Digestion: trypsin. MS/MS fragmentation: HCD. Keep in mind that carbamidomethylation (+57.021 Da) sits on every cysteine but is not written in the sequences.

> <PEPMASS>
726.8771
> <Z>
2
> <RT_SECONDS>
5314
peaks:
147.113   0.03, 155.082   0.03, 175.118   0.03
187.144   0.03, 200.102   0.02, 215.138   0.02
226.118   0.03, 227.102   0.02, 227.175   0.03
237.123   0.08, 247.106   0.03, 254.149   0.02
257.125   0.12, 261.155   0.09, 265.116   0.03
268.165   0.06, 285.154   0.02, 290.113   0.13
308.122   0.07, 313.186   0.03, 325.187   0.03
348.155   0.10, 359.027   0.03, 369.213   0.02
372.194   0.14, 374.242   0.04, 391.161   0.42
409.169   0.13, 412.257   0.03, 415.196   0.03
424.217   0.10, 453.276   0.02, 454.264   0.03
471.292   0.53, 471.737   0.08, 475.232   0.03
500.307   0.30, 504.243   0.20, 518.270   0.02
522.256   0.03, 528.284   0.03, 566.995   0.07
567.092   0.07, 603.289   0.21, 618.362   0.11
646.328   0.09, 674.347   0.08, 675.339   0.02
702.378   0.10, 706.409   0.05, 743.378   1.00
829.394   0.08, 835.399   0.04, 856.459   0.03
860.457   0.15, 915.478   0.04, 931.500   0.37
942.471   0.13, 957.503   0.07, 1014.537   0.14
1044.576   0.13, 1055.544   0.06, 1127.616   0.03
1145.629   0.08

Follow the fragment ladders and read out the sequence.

The precursor, m/z 726.8771 with charge state 2+, has neutral mass 1451.740 Da.

Series: y; read from: C-terminus; start: water plus a proton (19.018):
y1 147.113: +128.095 = K
y2 261.155: +114.042 = N
y3 374.242: +113.087 = L/I
y4 471.292: +97.050 = P
y5 618.362: +147.070 = F
y7 860.457: +242.095 = perhaps N + Q (order unknown)
y8 931.500: +71.043 = A
y9 1044.576: +113.076 = L/I
y10 1145.629: +101.053 = T
The last y ion falls 307.12 short of MH+, which corresponds to perhaps C(+57.02) + F (order unknown)

b ladder, starting at 1.007 for a proton, read from the N-terminus:
b2 308.122: +307.115 = perhaps C(+57.02) + F (order unknown)
b3 409.169: +101.047 = T
b4 522.256: +113.087 = L/I
b 835.399: +313.143 = a gap that this step does not resolve

Combined: (307.115 Da)TLA(242.095 Da)FPLNK. These steps give only the mass of each gap. Mass does not tell L from I, so L stands for either.

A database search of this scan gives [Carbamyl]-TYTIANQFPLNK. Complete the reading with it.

[Carbamyl]-TY weighs 307.117, for the gap of 307.115.
NQ weighs 242.102, for the gap of 242.095.
Peptide mass: 1451.741 Da (calculated).

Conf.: 99%
Fragment matches:
147.113 y1
261.155 y2
374.242 y3
471.292 y4
618.362 y5
860.457 y7
931.500 y8
1044.576 y9
1145.629 y10
308.122 b2
409.169 b3
522.256 b4
835.399 b7
454.264 y4-17
1127.616 y10-18
646.328 y11-17^2+
290.113 b2-18
391.161 b3-18
504.243 b4-18
187.144 internal TI-28
215.138 internal TI
237.123 internal YT-28
247.106 internal YT-18
265.116 internal YT
325.187 internal PLN